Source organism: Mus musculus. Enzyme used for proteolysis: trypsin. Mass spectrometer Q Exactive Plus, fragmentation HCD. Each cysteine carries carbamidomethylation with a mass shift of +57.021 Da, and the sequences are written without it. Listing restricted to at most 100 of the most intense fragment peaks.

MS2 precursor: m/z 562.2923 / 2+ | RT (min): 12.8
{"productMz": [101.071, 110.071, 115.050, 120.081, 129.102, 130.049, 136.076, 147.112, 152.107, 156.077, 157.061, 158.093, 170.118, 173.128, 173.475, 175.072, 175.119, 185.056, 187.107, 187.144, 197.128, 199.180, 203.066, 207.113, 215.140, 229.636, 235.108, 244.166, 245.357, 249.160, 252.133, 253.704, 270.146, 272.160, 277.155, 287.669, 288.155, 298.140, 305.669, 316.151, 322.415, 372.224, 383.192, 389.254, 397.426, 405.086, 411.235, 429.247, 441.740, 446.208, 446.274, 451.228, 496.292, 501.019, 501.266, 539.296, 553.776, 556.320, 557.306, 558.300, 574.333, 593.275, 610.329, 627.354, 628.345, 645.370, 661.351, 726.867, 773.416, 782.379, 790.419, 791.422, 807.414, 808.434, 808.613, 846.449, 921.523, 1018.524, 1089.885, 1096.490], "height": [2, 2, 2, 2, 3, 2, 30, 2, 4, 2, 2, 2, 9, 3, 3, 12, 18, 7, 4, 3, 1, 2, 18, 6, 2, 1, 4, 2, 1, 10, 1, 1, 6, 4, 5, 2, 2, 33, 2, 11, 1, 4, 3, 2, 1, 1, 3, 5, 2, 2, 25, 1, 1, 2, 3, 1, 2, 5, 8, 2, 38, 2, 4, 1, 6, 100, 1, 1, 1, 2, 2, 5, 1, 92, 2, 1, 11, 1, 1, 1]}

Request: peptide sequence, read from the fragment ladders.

For the precursor at m/z 562.2923 in charge state 2+, the neutral mass is 1122.570 Da.

The y series is read from the C-terminus and starts from water plus a proton (19.018):
y1 175.119: +156.101 = R
y 389.254: +214.135 = a mass that would fit L/I + T
y 446.274: +57.020 = G
y 574.333: +128.059 = Q
y 645.370: +71.037 = A
y 808.434: +163.064 = Y
y 921.523: +113.089 = L/I
Going from the last y ion to the whole peptide (MH+): 202.05 = a mass that would fit D + S

Here is the b series, read from the N-terminus and starting from a proton (1.007):
b2 203.066: +202.059 = a mass that would fit A + M, or D + S
b3 316.151: +113.085 = L/I

From these steps alone: [202.059 Da]LYAQG[214.135 Da]R. Leu and Ile weigh the same, so both are written L.

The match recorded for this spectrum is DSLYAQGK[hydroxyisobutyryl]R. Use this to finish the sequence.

- DS: calculated 202.059, observed 202.059
- K[hydroxyisobutyryl]: calculated 214.132, observed 214.135
The peptide's calculated mass is 1122.567 Da.

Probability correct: 0.90
Peak labels:
101.071 → imm. Q
136.076 → imm. Y
158.093 → y1-NH3
175.072 → a2
175.119 → y1
185.056 → b2-H2O
203.066 → b2
207.113 → int YA-CO
235.108 → int YA
244.166 → int GK[hydroxyisobutyryl]-CO
249.160 → int LY-CO
272.160 → int GK[hydroxyisobutyryl]
277.155 → int LY
287.669 → y4²⁺
288.155 → a3
298.140 → b3-H2O
316.151 → b3
372.224 → y2-NH3
389.254 → y2
429.247 → y3-NH3
446.274 → y3
553.776 → parent-NH3²⁺
556.320 → y4-H2O
557.306 → y4-NH3
574.333 → y4
628.345 → y5-NH3
645.370 → y5
808.434 → y6
921.523 → y7